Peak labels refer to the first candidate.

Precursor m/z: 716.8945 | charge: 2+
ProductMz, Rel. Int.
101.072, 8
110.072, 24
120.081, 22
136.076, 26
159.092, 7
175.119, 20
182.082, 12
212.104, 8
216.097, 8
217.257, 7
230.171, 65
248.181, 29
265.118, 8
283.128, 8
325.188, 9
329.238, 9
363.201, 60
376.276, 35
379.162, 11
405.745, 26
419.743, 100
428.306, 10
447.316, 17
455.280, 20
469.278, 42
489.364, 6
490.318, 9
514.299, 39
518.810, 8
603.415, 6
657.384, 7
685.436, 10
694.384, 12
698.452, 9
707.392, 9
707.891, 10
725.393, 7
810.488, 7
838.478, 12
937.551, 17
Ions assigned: 419.74 (b5^2+), 230.17 (cleaved tag), 469.28 (b6^2+), 514.30 (b2), 136.08 (imm(Y)), 110.07 (imm(H)), 120.08 (imm(F)), 937.55 (b6), 838.48 (b5), 182.08 (y1), 379.16 (y4-H2O), 707.89 (precursor-H2O^2+), 325.19 (internal-PNL), 707.39 (b4-H2O), 283.13 (y2), 265.12 (y2-H2O), 216.10 (internal-GGT), 212.10 (internal-PN), 518.81 (b7^2+), 725.39 (b4), 810.49 (a5)
Call: [TMT6plex]-FHPNLVVGGTY (near certain, 99%)
Mods: a TMT 6/10/11-plex tag on the N-terminus
Elemental formula: C65[13C]4H102N15[15N]O17
Calculated mass: 1431.7713 Da
Precursor mass error: +2.2 ppm
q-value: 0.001
Termini: one end was not made by the enzyme
Order taken from the database: F1-H2, P3-N4

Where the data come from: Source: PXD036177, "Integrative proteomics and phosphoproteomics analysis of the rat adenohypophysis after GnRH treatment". This sample is of Rattus norvegicus origin. The proteins underwent trypsin digestion. Acquisition details: instrument Q Exactive HF, fragmentation HCD.